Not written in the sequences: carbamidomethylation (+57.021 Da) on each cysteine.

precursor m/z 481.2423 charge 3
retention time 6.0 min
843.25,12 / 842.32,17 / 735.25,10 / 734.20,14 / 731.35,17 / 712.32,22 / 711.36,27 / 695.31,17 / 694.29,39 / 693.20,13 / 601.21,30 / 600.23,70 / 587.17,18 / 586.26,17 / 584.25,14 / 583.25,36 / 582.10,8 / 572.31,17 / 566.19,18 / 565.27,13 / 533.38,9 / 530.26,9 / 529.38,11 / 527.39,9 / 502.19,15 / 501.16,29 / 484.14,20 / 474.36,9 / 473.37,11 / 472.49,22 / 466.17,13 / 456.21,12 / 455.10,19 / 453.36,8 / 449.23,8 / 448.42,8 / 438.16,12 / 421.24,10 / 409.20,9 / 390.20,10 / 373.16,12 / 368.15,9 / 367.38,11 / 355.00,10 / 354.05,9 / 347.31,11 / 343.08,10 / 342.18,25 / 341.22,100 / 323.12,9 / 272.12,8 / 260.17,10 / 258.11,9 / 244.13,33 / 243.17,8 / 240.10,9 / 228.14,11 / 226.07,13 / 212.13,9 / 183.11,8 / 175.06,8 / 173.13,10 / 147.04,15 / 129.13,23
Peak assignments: 147.04 (y(1) +K); 244.13 (y(2) +P); 341.22 (y(3) +P); 455.10 (y(4) +N); 583.25 (y(5) +Q); 711.36 (y(6) +Q); 842.32 (y(7) +M); 258.11 (b(2) +KE); 373.16 (b(3) +D); 501.16 (b(4) +Q); 600.23 (b(5) +V); 731.35 (b(6) +M); 226.07 (y(2)-H2O); 323.12 (y(3)-H2O); 438.16 (y(4)-NH3); 565.27 (y(5)-H2O); 566.19 (y(5)-NH3); 694.29 (y(6)-NH3); 240.10 (b(2)-H2O); 484.14 (b(4)-NH3); 584.25 (y(5) isotope); 601.21 (b(5) isotope); 695.31 (y(6)-NH3 isotope)
Matches:
  KEDQVMQQNPPK | very strong, 99%
Modified residues: none; Formula: C60H100N18O21S; Precursor error: +1.4 ppm; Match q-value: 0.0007; From protein: Myosin-7 (MYH7, P12883); Taxon: Homo sapiens; Stretches of unproven order: K1-E2

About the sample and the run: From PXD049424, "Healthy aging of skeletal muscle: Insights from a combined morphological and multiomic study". Sample organism: Homo sapiens. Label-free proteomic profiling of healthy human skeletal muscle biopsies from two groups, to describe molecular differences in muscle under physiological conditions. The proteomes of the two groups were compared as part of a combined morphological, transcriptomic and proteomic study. Cryosections lysed in SDS buffer with sonication, reduced (TCEP), alkylated (IAA), S-Trap trypsin digestion; nano-LC C18 120 min gradient, DIA acquisition on Orbitrap with iRT standards; MaxQuant library-based LFQ. Conditions of this sample: material: skeletal muscle biopsy; clinical group: healthy (no neuromuscular disorder); extract: whole tissue protein lysate, tryptic digest. The digesting enzyme was trypsin. Fragmentation: HCD; instrument: Orbitrap Fusion Lumos. Fragments were measured at unit resolution, so match them within 0.5 m/z.